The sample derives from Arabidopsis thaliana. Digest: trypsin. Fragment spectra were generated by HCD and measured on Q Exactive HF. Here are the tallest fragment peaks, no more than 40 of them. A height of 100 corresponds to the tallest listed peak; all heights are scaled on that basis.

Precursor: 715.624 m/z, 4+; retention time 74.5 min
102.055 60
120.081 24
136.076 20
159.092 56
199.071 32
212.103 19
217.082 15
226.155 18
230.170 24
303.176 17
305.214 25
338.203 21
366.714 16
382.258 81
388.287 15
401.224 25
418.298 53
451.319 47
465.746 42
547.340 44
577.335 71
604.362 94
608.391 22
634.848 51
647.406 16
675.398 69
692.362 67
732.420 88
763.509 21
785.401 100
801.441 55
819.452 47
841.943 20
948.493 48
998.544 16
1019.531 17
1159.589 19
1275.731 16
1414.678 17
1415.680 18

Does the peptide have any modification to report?
Yes. On the peptide: a TMTpro tag on the N-terminus and a TMTpro tag on K22.

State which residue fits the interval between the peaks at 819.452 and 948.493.
gap=129.041; residue=glutamate (E); residue mass=129.043

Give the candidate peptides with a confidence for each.
[TMTpro]-LEGAGSEAGTLWDDGAFDGVRK[TMTpro]
Posterior probability: 99%

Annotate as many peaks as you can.
102.06 Imm-E, 120.08 Imm-F, 159.09 Imm-W, 199.07 int. SE-18, 217.08 int. SE, 305.21 intact tag, 382.26 y4^2+, 418.30 b1, 451.32 y1, 547.34 b2, 577.34 y8^2+, 604.36 b3, 634.85 y9^2+, 647.41 a4, 675.40 b4, 692.36 y10^2+, 732.42 b5, 763.51 y4, 785.40 y11^2+, 801.44 b6-18, 819.45 b6, 841.94 y12^2+, 948.49 b7, 1019.53 b8, 1159.59 b10-18